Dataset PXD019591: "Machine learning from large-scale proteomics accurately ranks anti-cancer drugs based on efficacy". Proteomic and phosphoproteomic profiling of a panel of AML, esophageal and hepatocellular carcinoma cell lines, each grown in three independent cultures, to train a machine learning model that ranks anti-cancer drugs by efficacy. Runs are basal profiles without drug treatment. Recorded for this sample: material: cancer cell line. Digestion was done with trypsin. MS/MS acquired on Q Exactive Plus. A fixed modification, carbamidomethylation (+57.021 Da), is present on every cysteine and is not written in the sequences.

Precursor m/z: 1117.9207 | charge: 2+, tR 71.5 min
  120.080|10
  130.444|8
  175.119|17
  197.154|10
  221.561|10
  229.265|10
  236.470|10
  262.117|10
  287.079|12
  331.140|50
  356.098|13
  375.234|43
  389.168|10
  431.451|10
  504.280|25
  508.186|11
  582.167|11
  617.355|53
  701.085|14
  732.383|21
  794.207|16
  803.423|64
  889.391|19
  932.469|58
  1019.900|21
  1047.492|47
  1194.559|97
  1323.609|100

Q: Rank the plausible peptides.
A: NFS(+79.97)CGS(+79.97)VEFDEADLESLR (0.99)

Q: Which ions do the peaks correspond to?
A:
mz,ion
175.119,y1
375.234,y3
504.280,y4
617.355,y5
732.383,y6
803.423,y7
932.469,y8
1047.492,y9
1194.559,y10
1323.609,y11
262.117,b2
331.140,b3-H3PO4
120.080,imm(F)

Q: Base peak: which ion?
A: The peak at m/z 1323.609 is the ion y11, which here means the last 11 residues (EFDEADLESLR), charge 1+.

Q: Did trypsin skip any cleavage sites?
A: There are none.